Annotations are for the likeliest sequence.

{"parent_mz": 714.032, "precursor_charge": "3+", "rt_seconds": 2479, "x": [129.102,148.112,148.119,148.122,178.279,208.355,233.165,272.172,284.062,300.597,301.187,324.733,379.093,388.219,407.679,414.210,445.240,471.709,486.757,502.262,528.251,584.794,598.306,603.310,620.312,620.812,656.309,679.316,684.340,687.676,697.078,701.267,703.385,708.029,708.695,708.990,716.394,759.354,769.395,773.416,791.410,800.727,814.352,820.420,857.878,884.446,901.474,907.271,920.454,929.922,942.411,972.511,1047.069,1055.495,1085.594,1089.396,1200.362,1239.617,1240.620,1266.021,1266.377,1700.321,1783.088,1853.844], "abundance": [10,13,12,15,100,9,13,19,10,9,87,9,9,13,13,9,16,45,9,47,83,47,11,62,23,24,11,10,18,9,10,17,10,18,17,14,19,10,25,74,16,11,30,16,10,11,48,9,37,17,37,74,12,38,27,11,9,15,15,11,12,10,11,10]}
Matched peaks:
301.187	y3
388.219	y4
445.240	y5
502.262	y6
603.310	y7
716.394	y8
773.416	y9
901.474	y10
972.511	y11
486.757	y11^2
1085.594	y12
701.267	b7
814.352	b8
407.679	b8^2
942.411	b9
471.709	b9^2
1055.495	b10
528.251	b10^2
584.794	b11^2
1239.617	b12
620.312	b12^2
684.340	b13^2
769.395	b15^2
920.454	b19^2
129.102	y1-H2O
884.446	y10-NH3
708.029	parent-H2O^3
620.812	b12^2 13C
1240.620	b12 13C
Ranked matches:
  HNM(ox)SASGIQLLAQGITGGSPGK (confidence 99%)
Modifications: oxidation on M3
Molecular formula: C89H150N28O31S
Theoretical neutral mass: 2139.0743 Da
Backbone bonds with an ion: 13 of 21
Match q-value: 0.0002
Organism: Bacillus subtilis
Precursor neutral mass: 2139.074 Da

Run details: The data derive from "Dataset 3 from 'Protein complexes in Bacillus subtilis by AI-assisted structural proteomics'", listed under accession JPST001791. The sample is from Bacillus subtilis subsp. subtilis str. 168. Recorded for this sample: strain: 168; material: cells, soluble proteome; treatment: in-cell crosslinking with DSSO; extract: crosslinked peptides enriched by cation exchange and size exclusion chromatography. Proteolytic enzyme: trypsin. Spectra were acquired on Orbitrap Fusion Lumos.